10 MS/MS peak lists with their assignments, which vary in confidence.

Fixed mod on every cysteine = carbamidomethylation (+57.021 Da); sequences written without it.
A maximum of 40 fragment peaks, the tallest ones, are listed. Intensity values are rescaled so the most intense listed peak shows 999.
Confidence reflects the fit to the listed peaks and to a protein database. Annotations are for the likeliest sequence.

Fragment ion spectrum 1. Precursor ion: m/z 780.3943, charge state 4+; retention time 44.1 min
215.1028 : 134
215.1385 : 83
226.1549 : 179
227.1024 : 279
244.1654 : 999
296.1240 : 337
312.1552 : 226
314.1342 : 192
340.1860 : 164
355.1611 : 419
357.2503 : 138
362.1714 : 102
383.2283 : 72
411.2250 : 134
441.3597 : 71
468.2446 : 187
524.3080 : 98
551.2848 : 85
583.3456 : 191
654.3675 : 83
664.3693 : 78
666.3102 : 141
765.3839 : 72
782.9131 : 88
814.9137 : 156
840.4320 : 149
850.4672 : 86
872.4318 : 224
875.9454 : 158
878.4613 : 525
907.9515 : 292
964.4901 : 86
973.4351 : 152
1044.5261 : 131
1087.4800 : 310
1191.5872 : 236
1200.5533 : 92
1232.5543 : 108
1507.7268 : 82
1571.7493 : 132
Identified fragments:
y2 244.1654
y3 357.2503
y5 583.3456
y11 2+ 654.3675
y14 2+ 814.9137
y15 2+ 872.4318
y16 2+ 907.9515
y17 2+ 964.4901
b3 340.1860
b4 468.2446
b6 664.3693
b8 878.4613
b11 1191.5872
y2-H2O 226.1549
y15-CH4SO 2+ 840.4320
y16-CH4SO 2+ 875.9454
b10-H2O 1044.5261
a8 850.4672
int. VD 215.1028
int. PE 227.1024
int. PSE-H2O 296.1240
int. PVD 312.1552
int. PSE 314.1342
int. PEQ 355.1611
int. PVDV 411.2250
int. PEQPV 551.2848
int. PEQPVD 666.3102
Possible peptides: {"LPEQPVDVPSEIADSSM(ox)TRPQELPELPK": "90%"}
PTMs: oxidation on M17
Chemical formula: C135H220N34O48S
Calculated mass: 3117.5540 Da
Bonds covered: 12 of 27
Stretches of unproven order: L1-E3, P5-V6, D7-V8, P9-E11, S15-M17, T18-L23, P24-E25, P27-K28

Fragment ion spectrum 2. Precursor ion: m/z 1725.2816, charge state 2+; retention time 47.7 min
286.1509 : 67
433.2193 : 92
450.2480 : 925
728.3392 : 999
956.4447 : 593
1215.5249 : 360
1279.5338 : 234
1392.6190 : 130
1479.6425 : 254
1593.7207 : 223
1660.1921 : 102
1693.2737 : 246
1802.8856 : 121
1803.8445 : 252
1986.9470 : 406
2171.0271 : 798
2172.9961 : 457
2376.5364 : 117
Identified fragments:
y3 450.2480
y5 728.3392
y7 956.4447
y11 1392.6190
y12 1479.6425
y15 1802.8856
y17 1986.9470
y19 2171.0271
b12 1279.5338
y2-NH3 286.1509
y3-NH3 433.2193
b12-CH4SO 1215.5249
Possible peptides: {"SAAEM(ox)YGSVTEHPSPSPLLSSSFDLDYDFQR": "90%"}
PTMs: oxidation on M5
Chemical formula: C151H221N37O54S
Calculated mass: 3448.5405 Da
Bonds covered: 8 of 30
Stretches of unproven order: S1-H12, P13-S14, P15-S16, P17-L19, S21-D24, L25-D26, Y27-D28, F29-R31

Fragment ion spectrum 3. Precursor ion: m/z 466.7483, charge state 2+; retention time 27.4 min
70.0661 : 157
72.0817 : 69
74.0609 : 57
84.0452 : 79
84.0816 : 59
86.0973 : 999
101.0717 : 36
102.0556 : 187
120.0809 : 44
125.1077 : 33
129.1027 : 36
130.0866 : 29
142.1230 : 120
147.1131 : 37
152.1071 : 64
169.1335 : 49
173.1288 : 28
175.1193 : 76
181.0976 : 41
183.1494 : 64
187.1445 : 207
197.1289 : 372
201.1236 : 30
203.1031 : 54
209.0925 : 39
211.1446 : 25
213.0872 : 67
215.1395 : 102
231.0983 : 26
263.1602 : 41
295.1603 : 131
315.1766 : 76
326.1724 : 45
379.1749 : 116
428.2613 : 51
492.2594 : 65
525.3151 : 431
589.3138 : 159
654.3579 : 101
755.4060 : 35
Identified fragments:
y1 175.1193
y3 379.1749
y4 492.2594
y5 589.3138
y5 2+ 295.1603
b2 215.1395
y3-CH4SO 315.1766
y4-CH4SO 428.2613
y5-CH4SO 525.3151
y5-CH4SO 2+ 263.1602
y6-CH4SO 654.3579
y7-CH4SO 755.4060
b2-H2O 197.1289
b3-H2O 326.1724
a2 187.1445
int. PL-CO 183.1494
int. TE-CO 203.1031
int. PL 211.1446
int. TE-H2O 213.0872
int. TE 231.0983
immonium P 70.0661
immonium T 74.0609
immonium E-H2O 84.0452
immonium L/I 86.0973
immonium E 102.0556
Possible peptides: {"LTEPLGM(ox)R": "99%"}
PTMs: oxidation on M7
Chemical formula: C39H69N11O13S
Calculated mass: 931.4797 Da
Bonds covered: 5 of 7
Stretches of unproven order: L1-T2, G6-M7

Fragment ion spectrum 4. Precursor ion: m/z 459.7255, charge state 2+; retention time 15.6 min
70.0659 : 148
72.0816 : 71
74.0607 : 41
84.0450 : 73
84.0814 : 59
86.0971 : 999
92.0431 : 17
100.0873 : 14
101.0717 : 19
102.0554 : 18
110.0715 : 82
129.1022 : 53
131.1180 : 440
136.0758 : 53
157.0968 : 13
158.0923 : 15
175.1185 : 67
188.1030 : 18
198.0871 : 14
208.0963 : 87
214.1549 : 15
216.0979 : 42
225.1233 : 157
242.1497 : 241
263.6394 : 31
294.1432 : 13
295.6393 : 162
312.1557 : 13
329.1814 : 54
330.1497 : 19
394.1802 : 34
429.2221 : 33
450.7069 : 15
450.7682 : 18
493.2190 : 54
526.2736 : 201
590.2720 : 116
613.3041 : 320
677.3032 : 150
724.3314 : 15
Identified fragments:
y1 175.1185
y4 493.2190
y5 590.2720
y5 2+ 295.6393
y6 677.3032
b2 242.1497
b3 329.1814
y1-NH3 158.0923
y4-CH4SO 429.2221
y5-CH4SO 526.2736
y5-CH4SO 2+ 263.6394
y6-CH4SO 613.3041
y6-H2O 2+ 330.1497
y7-H2O 2+ 394.1802
b2-NH3 225.1233
b3-NH3 312.1557
a2 214.1549
int. QS-CO 188.1030
int. QS-H2O 198.0871
int. QS 216.0979
immonium P 70.0659
immonium Q-NH3 84.0450
immonium L/I 86.0971
immonium Q 101.0717
Possible peptides: {"LQSPGNM(ox)R": "99%"}
PTMs: oxidation on M7
Chemical formula: C36H63N13O13S
Calculated mass: 917.4389 Da
Bonds covered: 4 of 7
Stretches of unproven order: L1-Q2, G5-M7

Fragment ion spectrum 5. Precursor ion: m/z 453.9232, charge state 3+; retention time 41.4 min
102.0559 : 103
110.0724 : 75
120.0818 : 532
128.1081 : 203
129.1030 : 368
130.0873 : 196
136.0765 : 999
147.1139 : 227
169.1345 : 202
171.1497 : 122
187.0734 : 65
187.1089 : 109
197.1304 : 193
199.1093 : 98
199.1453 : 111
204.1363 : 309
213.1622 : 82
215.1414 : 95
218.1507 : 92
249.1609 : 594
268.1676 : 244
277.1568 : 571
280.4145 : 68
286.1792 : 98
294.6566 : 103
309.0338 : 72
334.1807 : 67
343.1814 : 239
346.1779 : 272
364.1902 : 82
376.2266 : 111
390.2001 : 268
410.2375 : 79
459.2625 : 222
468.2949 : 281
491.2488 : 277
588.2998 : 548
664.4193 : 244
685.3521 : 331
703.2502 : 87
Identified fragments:
y1 147.1139
y2 204.1363
y4 390.2001
y5 491.2488
y6 588.2998
y6 2+ 294.6566
y7 685.3521
y7 2+ 343.1814
b2 277.1568
b3 376.2266
y1-H2O 129.1030
y1-NH3 130.0873
y2-NH3 187.1089
y7-H2O 2+ 334.1807
a2 249.1609
int. VV-CO 171.1497
int. GE 187.0734
int. PT 199.1093
int. VV 199.1453
int. IV 213.1622
int. VVS-H2O 268.1676
int. VVS 286.1792
immonium E 102.0559
immonium Y 136.0765
Possible peptides: {"YIVVSLPPTGEGK": "99%"}
PTMs: none
Chemical formula: C63H102N14O19
Calculated mass: 1358.7446 Da
Bonds covered: 8 of 12
Stretches of unproven order: Y1-I2, V4-L6, G10-E11

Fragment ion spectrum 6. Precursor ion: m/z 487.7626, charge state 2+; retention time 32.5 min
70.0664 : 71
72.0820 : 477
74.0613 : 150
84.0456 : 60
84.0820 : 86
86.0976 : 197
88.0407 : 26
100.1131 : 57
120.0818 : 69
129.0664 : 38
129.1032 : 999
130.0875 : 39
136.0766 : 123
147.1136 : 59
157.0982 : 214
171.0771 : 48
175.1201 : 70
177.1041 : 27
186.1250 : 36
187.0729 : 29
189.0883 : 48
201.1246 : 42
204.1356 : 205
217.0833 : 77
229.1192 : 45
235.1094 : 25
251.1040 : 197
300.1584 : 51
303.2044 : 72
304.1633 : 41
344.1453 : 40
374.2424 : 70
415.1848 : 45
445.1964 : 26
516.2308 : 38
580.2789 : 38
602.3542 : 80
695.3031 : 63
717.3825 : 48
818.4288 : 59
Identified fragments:
y1 147.1136
y2 204.1356
y3 303.2044
y4 374.2424
y6 602.3542
y7 717.3825
y8 818.4288
b2 157.0982
y1-NH3 130.0875
y2-H2O 186.1250
a2 129.1032
int. DA 187.0729
int. TD-CO 189.0883
int. VT 201.1246
int. TD 217.0833
int. DL 229.1192
int. LDA 300.1584
int. DLD 344.1453
int. DLDA 415.1848
int. TDLD 445.1964
immonium V 72.0820
immonium T 74.0613
immonium K-NH3 84.0820
immonium L/I 86.0976
immonium D 88.0407
Possible peptides: {"GVTDLDAVGK": "99%"}
PTMs: none
Chemical formula: C41H71N11O16
Calculated mass: 973.5080 Da
Bonds covered: 7 of 9
Stretches of unproven order: G1-V2, L5-D6

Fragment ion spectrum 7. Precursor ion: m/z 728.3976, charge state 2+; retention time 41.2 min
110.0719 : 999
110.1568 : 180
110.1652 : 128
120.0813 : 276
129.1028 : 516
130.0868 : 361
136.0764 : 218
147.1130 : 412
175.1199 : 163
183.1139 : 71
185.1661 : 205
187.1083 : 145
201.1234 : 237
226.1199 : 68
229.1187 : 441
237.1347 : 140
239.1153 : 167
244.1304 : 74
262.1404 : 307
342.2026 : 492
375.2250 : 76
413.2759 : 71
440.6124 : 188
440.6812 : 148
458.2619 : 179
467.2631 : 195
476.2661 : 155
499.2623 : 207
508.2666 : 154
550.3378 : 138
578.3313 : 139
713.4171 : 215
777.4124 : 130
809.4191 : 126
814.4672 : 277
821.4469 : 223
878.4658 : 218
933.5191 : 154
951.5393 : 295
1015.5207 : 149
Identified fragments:
y1 147.1130
y2 262.1404
y3 375.2250
y7 777.4124
y8 878.4658
y9 1015.5207
y9 2+ 508.2666
b2 229.1187
b3 342.2026
b5 578.3313
b8 821.4469
y1-H2O 129.1028
y1-NH3 130.0868
y2-H2O 244.1304
y4-CH4SO 458.2619
y7-CH4SO 713.4171
y8-CH4SO 814.4672
y9-CH4SO 2+ 476.2661
y9-H2O 2+ 499.2623
a2 201.1234
a5 550.3378
int. VH 237.1347
int. HT 239.1153
immonium H 110.0719
Possible peptides: {"LDLVHTAALM(ox)LDK": "99%"}
PTMs: oxidation on M10
Chemical formula: C64H110N16O20S
Calculated mass: 1454.7803 Da
Bonds covered: 9 of 12
Stretches of unproven order: L1-D2, L9-M10

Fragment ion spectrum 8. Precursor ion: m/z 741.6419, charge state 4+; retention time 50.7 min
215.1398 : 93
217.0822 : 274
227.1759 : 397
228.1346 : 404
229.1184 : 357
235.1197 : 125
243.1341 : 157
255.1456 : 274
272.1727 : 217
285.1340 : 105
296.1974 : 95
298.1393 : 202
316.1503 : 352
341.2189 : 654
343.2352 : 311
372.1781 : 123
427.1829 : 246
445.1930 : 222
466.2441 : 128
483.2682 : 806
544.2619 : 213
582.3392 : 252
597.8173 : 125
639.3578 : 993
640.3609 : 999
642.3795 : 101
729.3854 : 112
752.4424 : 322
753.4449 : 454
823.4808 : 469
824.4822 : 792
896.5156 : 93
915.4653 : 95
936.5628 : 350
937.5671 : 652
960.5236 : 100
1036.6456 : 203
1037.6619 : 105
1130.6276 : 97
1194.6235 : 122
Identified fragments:
y3 343.2352
y8 960.5236
y10 1194.6235
y10 2+ 597.8173
b2 227.1759
b3 341.2189
y8-CH4SO 896.5156
y10-CH4SO 1130.6276
Possible peptides: {"LINLLEEVFHLM(ox)ETAPHTM(ox)IQQPVK": "60%"}

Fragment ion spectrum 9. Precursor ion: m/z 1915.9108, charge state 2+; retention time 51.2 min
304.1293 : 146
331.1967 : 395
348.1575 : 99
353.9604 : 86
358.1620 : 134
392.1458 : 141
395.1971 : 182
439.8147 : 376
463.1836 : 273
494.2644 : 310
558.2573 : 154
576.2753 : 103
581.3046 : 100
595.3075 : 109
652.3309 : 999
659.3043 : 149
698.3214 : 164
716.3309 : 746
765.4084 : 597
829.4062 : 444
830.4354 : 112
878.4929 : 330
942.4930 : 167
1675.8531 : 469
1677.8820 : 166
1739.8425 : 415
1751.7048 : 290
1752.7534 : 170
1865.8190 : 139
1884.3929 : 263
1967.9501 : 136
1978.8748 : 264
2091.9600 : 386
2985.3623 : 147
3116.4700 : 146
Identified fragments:
y3 395.1971
y4 558.2573
y5 659.3043
y6 716.3309
y7 829.4062
y8 942.4930
y15 1739.8425
b3 348.1575
b4 463.1836
b5 576.2753
b16 1751.7048
b18 1978.8748
b19 2091.9600
y3-CH4SO 331.1967
y4-CH4SO 494.2644
y5-CH4SO 595.3075
y6-CH4SO 652.3309
y6-H2O 698.3214
y15-CH4SO 1675.8531
b27-NH3 2985.3623
int. EDL 358.1620
int. FED 392.1458
Possible peptides: {"AFEDLETDDFTTATGHINLPENSQELLLGTYM(ox)TK": "90%"}
PTMs: oxidation on M32
Chemical formula: C167H256N40O61S
Calculated mass: 3829.7880 Da
Bonds covered: 12 of 33
Stretches of unproven order: A1-E3, E6-H16, I17-N18, P20-L26, M32-K34

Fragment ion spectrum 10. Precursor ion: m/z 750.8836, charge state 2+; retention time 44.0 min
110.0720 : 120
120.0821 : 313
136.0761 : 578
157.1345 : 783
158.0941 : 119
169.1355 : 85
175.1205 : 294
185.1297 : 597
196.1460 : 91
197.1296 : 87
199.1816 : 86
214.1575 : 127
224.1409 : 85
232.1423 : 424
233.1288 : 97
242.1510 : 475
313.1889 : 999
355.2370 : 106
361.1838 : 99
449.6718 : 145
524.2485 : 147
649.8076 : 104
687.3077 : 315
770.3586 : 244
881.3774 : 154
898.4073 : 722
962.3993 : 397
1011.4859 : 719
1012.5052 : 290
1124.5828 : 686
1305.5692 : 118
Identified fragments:
y1 175.1205
y2 232.1423
y3 361.1838
y4 524.2485
y5 687.3077
y7 962.3993
b2 185.1297
b3 313.1889
y1-NH3 158.0941
y7-CH4SO 898.4073
y9-CH4SO 1124.5828
y10-H2O 2+ 649.8076
a2 157.1345
int. LQ-CO 214.1575
int. LQ 242.1510
int. LQL 355.2370
immonium Y 136.0761
Possible peptides: {"ALQLLQM(ox)YYEGR": "99%"}
PTMs: oxidation on M7
Chemical formula: C67H105N17O20S
Calculated mass: 1499.7443 Da
Bonds covered: 8 of 11
Stretches of unproven order: A1-L2, Q6-M7

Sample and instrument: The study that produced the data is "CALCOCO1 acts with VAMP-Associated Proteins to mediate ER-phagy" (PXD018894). Sample organism: Homo sapiens. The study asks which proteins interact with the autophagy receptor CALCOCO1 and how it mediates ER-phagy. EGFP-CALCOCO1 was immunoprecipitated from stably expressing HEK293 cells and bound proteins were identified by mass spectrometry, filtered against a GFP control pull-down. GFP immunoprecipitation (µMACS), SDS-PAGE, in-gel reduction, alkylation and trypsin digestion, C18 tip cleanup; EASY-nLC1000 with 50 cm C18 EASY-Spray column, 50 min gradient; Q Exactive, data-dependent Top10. Sample details: strain: Flp-In T-REx HEK293; material: cell lysate; genotype: stable expression of EGFP-CALCOCO1; treatment: bait: EGFP-CALCOCO1; extract: GFP immunoprecipitate. Proteins were subjected to digestion with trypsin. Acquisition: HCD on Q Exactive.